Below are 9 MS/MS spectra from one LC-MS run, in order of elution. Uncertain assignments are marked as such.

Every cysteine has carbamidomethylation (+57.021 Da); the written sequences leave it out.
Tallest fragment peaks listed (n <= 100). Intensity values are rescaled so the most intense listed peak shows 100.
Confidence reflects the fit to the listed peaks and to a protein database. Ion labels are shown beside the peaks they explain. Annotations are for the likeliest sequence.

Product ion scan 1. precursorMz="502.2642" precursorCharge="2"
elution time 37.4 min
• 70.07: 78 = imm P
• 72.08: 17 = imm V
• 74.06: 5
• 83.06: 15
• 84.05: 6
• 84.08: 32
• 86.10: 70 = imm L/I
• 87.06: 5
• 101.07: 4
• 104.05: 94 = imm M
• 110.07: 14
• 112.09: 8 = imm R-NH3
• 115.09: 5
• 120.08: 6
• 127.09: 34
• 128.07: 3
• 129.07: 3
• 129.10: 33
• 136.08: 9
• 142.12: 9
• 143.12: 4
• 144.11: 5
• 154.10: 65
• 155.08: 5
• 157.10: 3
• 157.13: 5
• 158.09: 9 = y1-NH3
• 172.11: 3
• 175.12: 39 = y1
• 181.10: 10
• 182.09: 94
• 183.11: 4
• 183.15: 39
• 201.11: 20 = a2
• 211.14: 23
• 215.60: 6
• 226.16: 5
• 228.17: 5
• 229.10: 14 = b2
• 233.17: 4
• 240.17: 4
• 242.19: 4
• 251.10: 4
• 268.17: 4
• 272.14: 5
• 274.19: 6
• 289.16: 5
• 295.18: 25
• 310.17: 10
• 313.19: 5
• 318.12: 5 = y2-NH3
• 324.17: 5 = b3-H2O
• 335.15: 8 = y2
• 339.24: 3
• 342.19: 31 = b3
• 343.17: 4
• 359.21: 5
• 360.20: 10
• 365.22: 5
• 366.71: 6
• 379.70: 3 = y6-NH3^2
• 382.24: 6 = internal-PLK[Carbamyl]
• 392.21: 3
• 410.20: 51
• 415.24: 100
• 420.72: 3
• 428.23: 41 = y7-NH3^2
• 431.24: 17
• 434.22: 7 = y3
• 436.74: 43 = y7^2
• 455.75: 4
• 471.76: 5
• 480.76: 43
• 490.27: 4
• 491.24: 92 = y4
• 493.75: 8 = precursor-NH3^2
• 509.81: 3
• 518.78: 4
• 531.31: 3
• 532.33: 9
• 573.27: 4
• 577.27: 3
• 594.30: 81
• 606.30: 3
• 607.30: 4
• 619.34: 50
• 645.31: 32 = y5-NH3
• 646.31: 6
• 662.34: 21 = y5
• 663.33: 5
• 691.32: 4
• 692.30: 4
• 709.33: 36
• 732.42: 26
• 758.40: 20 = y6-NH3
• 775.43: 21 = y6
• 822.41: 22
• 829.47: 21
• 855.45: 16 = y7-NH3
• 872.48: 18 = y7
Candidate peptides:
1) MPLK[Carbamyl]GVCR (0.90)
Calculated mass: 1002.5103 Da
Precursor mass error: +3.5 ppm
Observed mass: 1002.514 Da
Order not fixed by the main ion series: none

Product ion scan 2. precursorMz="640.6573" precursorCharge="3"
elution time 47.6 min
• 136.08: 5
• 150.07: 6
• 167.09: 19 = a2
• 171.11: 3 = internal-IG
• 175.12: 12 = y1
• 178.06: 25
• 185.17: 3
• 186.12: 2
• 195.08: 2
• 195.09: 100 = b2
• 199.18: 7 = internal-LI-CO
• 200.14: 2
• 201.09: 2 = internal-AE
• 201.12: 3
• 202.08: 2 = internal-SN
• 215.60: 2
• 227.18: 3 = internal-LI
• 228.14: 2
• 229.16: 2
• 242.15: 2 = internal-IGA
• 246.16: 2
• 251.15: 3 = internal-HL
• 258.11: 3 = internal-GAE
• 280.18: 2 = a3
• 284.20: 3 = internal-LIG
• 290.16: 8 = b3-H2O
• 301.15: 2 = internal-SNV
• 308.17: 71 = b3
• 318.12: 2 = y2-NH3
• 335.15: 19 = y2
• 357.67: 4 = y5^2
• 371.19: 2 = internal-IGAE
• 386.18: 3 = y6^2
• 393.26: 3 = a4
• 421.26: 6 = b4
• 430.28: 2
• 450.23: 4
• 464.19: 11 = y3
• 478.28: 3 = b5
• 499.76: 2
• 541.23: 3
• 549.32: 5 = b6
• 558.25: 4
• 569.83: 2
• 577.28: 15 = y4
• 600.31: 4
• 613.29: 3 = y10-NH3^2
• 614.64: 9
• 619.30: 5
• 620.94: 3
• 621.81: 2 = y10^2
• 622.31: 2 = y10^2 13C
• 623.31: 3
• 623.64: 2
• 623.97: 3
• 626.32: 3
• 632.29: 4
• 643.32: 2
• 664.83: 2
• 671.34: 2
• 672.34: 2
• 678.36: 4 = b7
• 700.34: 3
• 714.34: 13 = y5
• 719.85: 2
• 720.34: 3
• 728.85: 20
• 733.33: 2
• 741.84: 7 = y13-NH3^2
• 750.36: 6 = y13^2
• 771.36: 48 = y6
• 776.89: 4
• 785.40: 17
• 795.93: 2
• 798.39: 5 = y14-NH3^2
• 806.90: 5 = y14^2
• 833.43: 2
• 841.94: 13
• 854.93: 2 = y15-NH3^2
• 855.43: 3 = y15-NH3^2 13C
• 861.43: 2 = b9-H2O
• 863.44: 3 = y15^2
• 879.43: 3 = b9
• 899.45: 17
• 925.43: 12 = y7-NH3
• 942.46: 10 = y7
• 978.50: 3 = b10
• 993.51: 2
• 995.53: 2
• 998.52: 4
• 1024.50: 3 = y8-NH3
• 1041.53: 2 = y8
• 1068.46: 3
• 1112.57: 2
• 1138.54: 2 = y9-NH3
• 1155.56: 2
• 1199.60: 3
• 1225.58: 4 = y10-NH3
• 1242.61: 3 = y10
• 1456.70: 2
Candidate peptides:
1) GHLIGAESNVK[Carbamyl]GHLECR (0.90)
Calculated mass: 1918.9432 Da
Precursor mass error: +3.6 ppm
Observed mass: 1918.950 Da
Order not fixed by the main ion series: G1-H2, S8-N9

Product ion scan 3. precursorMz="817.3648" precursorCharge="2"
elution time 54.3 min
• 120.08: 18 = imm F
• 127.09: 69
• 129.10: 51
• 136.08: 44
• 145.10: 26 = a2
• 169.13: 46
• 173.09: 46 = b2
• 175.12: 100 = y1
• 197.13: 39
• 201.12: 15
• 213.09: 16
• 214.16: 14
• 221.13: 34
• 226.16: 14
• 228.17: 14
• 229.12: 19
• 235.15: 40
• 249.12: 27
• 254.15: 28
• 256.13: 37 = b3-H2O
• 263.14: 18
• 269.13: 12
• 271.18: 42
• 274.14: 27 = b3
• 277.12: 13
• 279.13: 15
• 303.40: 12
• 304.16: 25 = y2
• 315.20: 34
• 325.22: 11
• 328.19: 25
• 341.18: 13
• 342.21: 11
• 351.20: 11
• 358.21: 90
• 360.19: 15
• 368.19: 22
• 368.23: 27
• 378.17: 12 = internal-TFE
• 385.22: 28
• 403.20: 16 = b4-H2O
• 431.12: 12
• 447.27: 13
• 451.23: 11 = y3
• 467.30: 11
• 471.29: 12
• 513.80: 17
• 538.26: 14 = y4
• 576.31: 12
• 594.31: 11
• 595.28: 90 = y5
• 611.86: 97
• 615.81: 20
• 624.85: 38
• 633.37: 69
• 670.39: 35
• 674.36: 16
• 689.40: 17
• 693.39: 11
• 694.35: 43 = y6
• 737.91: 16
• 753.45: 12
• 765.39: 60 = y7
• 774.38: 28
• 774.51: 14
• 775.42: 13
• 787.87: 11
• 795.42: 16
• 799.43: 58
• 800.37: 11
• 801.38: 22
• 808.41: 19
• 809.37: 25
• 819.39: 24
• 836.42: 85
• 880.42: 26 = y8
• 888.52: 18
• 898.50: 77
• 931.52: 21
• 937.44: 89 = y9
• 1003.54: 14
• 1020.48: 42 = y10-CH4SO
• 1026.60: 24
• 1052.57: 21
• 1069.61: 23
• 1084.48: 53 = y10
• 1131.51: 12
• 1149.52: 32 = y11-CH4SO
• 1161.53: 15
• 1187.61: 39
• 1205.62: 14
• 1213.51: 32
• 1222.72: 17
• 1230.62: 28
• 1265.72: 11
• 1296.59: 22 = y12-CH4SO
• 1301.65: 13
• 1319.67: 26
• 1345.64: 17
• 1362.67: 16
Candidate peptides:
1) TATFEM[Oxidation]GDAVGSFER (0.99)
Calculated mass: 1632.7090 Da
Precursor mass error: +3.7 ppm
Observed mass: 1632.715 Da
Order not fixed by the main ion series: T1-A2, F4-E5

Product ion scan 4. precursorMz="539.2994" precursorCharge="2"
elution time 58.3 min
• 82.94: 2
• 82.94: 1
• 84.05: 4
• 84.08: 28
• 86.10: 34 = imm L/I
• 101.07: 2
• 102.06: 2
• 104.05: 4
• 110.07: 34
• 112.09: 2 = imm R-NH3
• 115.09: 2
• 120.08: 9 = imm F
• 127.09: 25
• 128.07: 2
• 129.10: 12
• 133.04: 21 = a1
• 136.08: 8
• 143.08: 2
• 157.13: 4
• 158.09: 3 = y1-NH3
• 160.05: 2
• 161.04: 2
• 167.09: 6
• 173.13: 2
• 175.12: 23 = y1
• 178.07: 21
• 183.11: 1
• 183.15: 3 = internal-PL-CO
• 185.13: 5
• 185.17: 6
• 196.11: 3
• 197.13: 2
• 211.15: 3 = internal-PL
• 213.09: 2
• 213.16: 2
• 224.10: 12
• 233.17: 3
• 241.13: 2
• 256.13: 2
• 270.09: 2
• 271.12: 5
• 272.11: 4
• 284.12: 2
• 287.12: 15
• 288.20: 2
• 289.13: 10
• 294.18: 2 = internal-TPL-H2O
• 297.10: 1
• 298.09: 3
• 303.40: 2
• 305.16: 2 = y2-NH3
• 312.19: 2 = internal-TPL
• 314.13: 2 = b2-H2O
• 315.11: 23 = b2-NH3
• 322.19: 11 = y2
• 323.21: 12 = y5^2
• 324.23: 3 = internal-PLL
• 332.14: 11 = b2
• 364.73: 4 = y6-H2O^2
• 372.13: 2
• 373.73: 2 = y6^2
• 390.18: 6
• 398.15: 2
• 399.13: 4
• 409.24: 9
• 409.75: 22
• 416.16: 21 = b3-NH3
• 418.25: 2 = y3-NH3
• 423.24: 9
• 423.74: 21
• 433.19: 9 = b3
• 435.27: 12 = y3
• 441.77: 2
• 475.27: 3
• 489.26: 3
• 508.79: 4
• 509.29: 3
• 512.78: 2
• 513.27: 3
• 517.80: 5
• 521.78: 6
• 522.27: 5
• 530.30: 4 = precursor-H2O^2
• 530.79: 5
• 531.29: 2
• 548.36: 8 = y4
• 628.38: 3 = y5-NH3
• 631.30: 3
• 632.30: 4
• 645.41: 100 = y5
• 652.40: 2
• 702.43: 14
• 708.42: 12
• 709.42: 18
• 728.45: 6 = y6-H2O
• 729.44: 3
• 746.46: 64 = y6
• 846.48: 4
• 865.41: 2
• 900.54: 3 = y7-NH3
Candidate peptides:
1) CK[Carbamyl]TPLLFR (0.90)
Calculated mass: 1076.5801 Da
Precursor mass error: +3.9 ppm
Observed mass: 1076.584 Da
Order not fixed by the main ion series: C1-K2

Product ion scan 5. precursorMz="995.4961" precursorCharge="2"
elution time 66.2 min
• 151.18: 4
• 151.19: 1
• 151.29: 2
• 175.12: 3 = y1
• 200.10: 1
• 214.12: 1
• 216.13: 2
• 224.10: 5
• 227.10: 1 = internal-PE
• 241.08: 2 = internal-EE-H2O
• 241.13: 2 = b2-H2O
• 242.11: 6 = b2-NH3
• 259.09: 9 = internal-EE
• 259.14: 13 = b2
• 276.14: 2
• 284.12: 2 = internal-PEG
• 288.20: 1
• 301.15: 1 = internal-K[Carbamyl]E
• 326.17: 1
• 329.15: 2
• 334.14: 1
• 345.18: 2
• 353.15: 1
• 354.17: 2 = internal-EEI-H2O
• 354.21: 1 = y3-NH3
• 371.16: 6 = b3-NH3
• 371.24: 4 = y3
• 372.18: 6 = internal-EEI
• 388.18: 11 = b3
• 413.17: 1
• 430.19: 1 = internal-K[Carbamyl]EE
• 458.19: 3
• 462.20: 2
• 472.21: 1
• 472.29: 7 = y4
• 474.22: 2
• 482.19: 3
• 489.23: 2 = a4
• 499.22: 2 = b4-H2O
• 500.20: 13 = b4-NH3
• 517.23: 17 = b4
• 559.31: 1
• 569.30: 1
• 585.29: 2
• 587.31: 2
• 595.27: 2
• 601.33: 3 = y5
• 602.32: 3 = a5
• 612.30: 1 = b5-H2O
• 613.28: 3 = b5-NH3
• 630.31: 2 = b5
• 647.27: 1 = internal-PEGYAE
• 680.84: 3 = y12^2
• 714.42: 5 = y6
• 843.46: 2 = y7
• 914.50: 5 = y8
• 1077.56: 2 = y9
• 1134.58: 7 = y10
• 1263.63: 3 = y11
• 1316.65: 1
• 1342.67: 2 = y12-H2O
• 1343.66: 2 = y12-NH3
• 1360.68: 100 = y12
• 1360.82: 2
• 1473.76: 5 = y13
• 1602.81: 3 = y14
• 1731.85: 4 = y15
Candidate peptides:
1) SK[Carbamyl]EEIPEGYAEIETPVR (0.85)
2) another sequence or form (0.15)
Calculated mass: 1988.9691 Da
Precursor mass error: +4.3 ppm
Observed mass: 1988.978 Da
Order not fixed by the main ion series: S1-K2, P15-V16

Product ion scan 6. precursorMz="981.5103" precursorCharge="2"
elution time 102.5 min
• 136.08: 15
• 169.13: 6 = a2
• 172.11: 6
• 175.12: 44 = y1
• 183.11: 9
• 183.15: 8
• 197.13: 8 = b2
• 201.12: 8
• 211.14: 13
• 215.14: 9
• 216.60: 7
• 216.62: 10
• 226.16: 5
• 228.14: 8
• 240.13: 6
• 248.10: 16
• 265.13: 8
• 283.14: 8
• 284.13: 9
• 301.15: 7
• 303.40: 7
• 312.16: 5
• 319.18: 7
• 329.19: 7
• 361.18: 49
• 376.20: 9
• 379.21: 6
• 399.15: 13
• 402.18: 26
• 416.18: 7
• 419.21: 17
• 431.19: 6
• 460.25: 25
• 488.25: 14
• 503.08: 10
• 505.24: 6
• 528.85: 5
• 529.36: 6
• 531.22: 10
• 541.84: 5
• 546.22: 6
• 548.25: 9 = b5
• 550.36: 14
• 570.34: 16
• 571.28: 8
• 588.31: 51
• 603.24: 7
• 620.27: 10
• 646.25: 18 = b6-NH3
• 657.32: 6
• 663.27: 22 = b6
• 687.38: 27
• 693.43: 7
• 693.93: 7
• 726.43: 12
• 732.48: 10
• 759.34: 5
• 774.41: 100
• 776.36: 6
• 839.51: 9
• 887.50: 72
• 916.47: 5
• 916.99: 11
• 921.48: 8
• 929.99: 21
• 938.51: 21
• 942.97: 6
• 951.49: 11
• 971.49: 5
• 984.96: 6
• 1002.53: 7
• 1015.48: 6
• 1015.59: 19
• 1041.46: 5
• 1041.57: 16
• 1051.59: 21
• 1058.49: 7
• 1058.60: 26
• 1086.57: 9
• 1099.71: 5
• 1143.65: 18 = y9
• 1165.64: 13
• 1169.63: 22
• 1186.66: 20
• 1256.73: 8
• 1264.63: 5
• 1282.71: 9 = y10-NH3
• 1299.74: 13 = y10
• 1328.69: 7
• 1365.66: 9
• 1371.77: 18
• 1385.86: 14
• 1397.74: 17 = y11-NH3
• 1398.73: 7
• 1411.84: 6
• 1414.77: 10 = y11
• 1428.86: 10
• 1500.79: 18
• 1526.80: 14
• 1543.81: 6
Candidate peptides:
1) VPM[Oxidation]FGN[Deamidated]RAILRWEAER (0.45)
2) another sequence or form (0.55)
Observed mass: 1961.006 Da

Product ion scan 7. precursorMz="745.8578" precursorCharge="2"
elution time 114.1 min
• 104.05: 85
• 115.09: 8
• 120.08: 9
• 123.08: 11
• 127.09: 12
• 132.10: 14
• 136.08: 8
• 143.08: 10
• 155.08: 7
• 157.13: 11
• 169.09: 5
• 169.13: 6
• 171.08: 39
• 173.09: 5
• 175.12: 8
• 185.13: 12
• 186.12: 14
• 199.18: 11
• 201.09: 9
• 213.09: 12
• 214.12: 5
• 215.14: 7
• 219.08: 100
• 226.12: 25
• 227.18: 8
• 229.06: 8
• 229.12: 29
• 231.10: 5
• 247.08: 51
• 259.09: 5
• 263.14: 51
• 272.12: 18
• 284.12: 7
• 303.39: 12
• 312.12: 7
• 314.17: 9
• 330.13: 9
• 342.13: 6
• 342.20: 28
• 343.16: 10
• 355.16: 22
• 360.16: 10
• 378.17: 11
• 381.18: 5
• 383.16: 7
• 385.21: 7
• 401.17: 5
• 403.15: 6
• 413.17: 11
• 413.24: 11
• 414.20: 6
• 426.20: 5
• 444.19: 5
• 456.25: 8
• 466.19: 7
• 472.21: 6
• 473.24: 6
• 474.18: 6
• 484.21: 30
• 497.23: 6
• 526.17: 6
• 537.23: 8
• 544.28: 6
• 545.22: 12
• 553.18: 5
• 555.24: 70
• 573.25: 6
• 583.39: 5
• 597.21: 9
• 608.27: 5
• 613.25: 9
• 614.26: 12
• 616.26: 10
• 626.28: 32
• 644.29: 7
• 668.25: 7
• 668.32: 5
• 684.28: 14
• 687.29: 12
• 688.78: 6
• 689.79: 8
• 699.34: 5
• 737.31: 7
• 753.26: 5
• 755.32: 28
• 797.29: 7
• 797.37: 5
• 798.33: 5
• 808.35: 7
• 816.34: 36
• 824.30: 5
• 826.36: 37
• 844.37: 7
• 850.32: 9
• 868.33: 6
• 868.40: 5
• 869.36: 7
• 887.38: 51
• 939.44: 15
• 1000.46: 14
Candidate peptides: unassigned
Observed mass: 1489.701 Da

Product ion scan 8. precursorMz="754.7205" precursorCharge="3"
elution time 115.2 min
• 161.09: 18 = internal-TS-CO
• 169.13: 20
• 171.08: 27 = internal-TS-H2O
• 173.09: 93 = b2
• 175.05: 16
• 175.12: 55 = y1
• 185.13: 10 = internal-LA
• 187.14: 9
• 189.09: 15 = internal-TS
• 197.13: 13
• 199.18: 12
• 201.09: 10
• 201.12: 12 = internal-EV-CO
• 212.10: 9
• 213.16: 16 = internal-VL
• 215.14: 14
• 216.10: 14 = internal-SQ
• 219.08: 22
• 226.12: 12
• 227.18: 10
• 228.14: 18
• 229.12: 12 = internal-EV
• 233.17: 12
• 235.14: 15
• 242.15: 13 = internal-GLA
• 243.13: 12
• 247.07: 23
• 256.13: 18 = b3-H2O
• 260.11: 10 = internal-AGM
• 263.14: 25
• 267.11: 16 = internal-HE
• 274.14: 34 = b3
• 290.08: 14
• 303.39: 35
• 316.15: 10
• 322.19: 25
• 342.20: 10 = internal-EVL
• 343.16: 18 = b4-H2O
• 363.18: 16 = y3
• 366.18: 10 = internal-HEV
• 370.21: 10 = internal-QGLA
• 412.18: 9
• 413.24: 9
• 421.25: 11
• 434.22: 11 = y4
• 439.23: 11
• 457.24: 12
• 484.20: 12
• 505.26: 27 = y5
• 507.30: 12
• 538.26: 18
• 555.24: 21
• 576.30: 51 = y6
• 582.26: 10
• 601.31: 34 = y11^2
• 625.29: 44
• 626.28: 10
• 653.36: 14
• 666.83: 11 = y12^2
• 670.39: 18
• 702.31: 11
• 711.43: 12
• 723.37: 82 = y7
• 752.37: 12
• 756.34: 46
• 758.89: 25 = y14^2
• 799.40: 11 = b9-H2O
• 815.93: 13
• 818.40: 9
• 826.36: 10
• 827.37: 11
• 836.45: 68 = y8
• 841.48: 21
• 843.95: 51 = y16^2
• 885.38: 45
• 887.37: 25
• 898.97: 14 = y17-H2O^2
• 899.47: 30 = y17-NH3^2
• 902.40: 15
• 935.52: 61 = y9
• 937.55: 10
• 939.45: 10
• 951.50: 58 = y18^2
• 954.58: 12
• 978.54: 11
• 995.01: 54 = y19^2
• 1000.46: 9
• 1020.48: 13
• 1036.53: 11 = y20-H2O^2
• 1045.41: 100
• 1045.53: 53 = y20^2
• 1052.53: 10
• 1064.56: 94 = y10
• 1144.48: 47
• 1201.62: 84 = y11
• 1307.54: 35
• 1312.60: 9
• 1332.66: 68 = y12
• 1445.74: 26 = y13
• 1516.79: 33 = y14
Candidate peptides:
1) TATSSQGLALMHEVLFAAAGMR (0.99)
Calculated mass: 2261.1297 Da
Precursor mass error: +4.4 ppm
Observed mass: 2261.140 Da
Order not fixed by the main ion series: T1-A2, S5-Q6, G7-L8, G20-M21

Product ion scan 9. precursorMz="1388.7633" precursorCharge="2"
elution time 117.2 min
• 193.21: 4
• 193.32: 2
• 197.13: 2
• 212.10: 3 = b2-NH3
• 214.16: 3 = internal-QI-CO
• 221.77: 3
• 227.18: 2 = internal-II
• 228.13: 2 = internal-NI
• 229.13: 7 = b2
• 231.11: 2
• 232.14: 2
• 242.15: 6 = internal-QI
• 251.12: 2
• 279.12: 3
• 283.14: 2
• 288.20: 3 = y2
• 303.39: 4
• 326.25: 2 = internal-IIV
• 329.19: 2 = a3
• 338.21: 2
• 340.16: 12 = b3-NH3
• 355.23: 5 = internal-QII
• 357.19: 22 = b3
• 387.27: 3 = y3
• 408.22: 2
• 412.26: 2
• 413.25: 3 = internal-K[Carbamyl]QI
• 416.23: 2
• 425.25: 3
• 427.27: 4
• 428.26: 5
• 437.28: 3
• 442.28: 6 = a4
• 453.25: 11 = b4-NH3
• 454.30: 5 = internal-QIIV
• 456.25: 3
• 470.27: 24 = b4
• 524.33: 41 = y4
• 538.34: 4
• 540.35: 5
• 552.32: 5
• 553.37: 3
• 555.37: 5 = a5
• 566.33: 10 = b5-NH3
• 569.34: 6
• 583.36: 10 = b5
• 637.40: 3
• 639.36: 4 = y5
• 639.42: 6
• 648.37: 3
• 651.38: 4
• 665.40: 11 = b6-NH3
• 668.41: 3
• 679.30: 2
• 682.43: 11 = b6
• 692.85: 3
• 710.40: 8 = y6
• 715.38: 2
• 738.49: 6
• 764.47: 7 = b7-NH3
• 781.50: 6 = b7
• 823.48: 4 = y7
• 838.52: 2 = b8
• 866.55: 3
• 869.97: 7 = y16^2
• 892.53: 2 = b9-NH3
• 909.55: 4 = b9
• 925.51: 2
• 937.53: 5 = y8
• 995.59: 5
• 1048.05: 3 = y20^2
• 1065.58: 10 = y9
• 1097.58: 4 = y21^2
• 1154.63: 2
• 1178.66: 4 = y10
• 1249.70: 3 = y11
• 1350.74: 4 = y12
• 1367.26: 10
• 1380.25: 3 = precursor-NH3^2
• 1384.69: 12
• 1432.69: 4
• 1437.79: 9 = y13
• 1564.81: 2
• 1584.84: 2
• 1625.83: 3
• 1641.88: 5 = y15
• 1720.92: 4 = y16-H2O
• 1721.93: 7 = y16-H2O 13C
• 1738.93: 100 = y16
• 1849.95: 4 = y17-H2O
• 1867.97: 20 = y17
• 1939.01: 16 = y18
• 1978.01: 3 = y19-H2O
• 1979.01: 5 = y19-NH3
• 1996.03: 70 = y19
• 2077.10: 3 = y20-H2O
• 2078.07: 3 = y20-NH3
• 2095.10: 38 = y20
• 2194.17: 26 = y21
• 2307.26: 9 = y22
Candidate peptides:
1) GK[Carbamyl]QIIVVGAEPGFSTAIQNIADHVIR (0.85)
2) another sequence or form (0.15)
Calculated mass: 2775.5032 Da
Precursor mass error: +3.2 ppm
Observed mass: 2775.512 Da
Order not fixed by the main ion series: G1-K2, G12-F13, I25-R26

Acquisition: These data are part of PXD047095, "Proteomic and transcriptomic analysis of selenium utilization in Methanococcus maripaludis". Organism: Methanococcus maripaludis. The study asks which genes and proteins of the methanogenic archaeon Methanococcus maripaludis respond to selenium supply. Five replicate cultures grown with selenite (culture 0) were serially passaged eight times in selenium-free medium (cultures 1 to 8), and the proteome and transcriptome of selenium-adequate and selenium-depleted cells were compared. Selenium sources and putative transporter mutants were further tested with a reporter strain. Cell pellets lysed in urea/thiourea, reduced with DTT, alkylated with iodoacetamide, trypsin digested, ZipTip C18 desalted; nanoLC on Acclaim PepMap C18 with label-free DDA on a Q Exactive HF via NanoMate. Conditions of this sample: strain: JJ (DSM 2067); genome: CP026606; material: cells; medium: McSe medium. The protein sample was treated with trypsin for digestion. Spectra were acquired by HCD fragmentation.